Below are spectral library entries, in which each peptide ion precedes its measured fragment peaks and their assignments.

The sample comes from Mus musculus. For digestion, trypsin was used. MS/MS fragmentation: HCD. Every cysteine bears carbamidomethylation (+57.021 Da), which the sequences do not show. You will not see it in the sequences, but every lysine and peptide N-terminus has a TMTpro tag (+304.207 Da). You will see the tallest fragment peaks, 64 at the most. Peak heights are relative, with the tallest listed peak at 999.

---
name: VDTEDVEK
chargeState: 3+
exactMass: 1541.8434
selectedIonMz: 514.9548
mz_values: [161.0920, 162.0891, 166.0529, 174.1599, 175.1189, 187.1074, 199.0708, 201.1232, 202.1074, 227.0660, 229.1181, 231.0970, 234.1521, 235.1178, 237.0901, 245.0769, 263.1490, 272.1718, 281.6794, 284.1243, 301.6770, 305.2135, 321.2087, 326.1509, 333.2087, 335.2248, 346.1250, 366.1985, 388.2883, 404.2823, 418.2982, 420.2420, 422.1702, 423.7128, 441.3191, 450.3168, 451.3200, 455.2503, 479.2310, 479.2675, 482.2452, 487.3202, 496.7049, 497.2582, 497.2928, 505.7086, 519.3101, 533.3256, 562.3521, 579.3604, 580.3623, 602.3465, 620.3574, 664.3659, 679.4328, 731.3933, 749.3995, 793.4078, 794.4557, 846.4155, 855.4113, 863.4235, 864.4261, 963.4961]
intensity_values: [43, 13, 60, 44, 27, 66, 11, 14, 18, 16, 19, 12, 21, 12, 21, 33, 26, 28, 43, 19, 12, 35, 999, 17, 16, 26, 23, 50, 15, 70, 30, 14, 16, 17, 73, 18, 242, 14, 50, 16, 14, 25, 17, 20, 40, 19, 101, 23, 62, 15, 341, 56, 102, 25, 31, 12, 81, 45, 44, 14, 30, 19, 493, 32]
label: [null, null, null, null, null, null, null, "int(VE-CO)", null, "int(ED-H2O)", "int(VE)", "int(TE)", null, null, null, "int(ED)", null, null, "y2-H2O++", null, null, "whole tag", null, null, null, null, "int(DTE)", null, null, "b1", null, null, null, null, null, null, "y1", null, null, null, null, null, null, null, null, null, "b2", null, "y2-H2O", null, "y2", "b3-H2O", "b3", null, "y3", "b4-H2O", "b4", null, "y4", "b5-H2O", null, null, "b5", "b6"]
Confidence: 99%

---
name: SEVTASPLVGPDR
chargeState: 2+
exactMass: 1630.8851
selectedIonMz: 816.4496
mz_values: [155.1623, 157.1690, 158.0924, 163.5301, 175.1188, 183.1493, 230.1702, 232.1768, 233.1799, 265.0860, 305.2149, 370.1728, 392.2463, 427.1927, 444.2207, 493.2957, 521.2887, 543.2882, 548.3741, 592.3640, 620.3575, 646.4101, 721.4059, 736.4001, 753.4236, 783.4690, 784.4413, 792.4422, 794.4393, 795.4369, 802.4063, 802.9490, 807.4438, 840.4562, 861.4645, 879.4733, 911.4943, 955.5064, 1012.5413, 1084.5476, 1089.6110, 1111.6113, 1181.5771, 1188.6827, 1240.6534, 1245.6941, 1327.6849, 1399.7213, 1402.7240, 1413.7738, 1452.7511, 1453.7427, 1456.7478, 1457.7740, 1458.7598, 1459.7444, 1469.7620, 1470.7581, 1471.7594, 1474.7697, 1476.7771, 1499.7416, 1500.7396, 1503.7637]
intensity_values: [39, 50, 30, 41, 321, 42, 130, 37, 44, 30, 66, 71, 106, 144, 89, 35, 180, 55, 69, 46, 130, 43, 88, 50, 147, 32, 107, 121, 33, 39, 39, 37, 146, 76, 50, 246, 82, 40, 179, 49, 89, 230, 29, 119, 130, 33, 114, 56, 98, 30, 42, 122, 57, 111, 54, 45, 229, 700, 999, 508, 513, 35, 44, 39]
label: [null, null, "y1-NH3", null, "y1", null, null, null, null, null, "whole tag", "y3-NH3", "b1", "y4-NH3", "y4", "a2", "b2", "y5", null, "a3", "b3", null, "b4", "y7-NH3", "y7", null, null, "b5", null, null, null, null, "parent-H2O++", "y8", "b6-H2O", "b6", "y9", null, "y10", null, "b8", "y11", null, "b9", "y12", "b10", null, null, null, null, null, null, null, "b12", null, null, null, null, null, null, null, null, null, null]
Confidence: 99%

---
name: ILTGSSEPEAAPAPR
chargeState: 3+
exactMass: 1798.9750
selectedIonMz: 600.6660
mz_values: [136.0756, 155.0815, 168.1130, 197.0919, 199.0712, 199.1076, 212.1028, 226.1185, 227.1024, 232.1403, 240.0977, 243.1087, 251.1500, 258.0986, 275.1251, 298.1399, 307.7137, 308.1236, 322.1873, 336.2241, 388.2087, 404.7191, 406.1721, 418.2984, 422.1670, 431.2511, 440.2616, 450.3172, 459.2459, 482.1996, 511.2985, 531.3828, 540.3086, 549.3140, 557.2353, 579.3597, 582.3357, 585.2300, 617.8435, 618.8347, 632.4294, 645.2623, 650.3973, 660.3860, 668.3695, 689.4514, 709.9039, 711.3774, 749.4617, 758.4734, 766.4470, 776.4836, 797.4433, 799.3360, 808.4303, 845.5062, 863.5139, 870.3748, 879.0009, 959.5588, 960.5618, 964.5605, 974.5488, 992.5582]
intensity_values: [256, 63, 441, 65, 77, 117, 362, 59, 200, 69, 163, 131, 54, 87, 150, 119, 61, 66, 104, 88, 58, 306, 111, 184, 187, 81, 382, 188, 96, 77, 158, 230, 69, 73, 108, 229, 332, 146, 64, 120, 141, 119, 231, 65, 57, 121, 209, 208, 56, 84, 61, 141, 72, 132, 999, 184, 145, 84, 88, 63, 411, 60, 85, 345]
label: [null, null, null, null, null, "int(EP-CO)", null, null, "int(EP)", null, null, null, null, null, null, "int(PEA)", null, null, null, null, null, "y8++", null, "b1", null, null, "y4", null, null, null, "y5", "b2", null, null, null, null, "y6", null, null, null, "b3", null, null, null, null, "b4", null, "y7", null, "b5-H2O", null, "b5", null, null, "y8", "b6-H2O", "b6", null, null, null, null, "a7", "b7-H2O", "b7"]
Confidence: 99%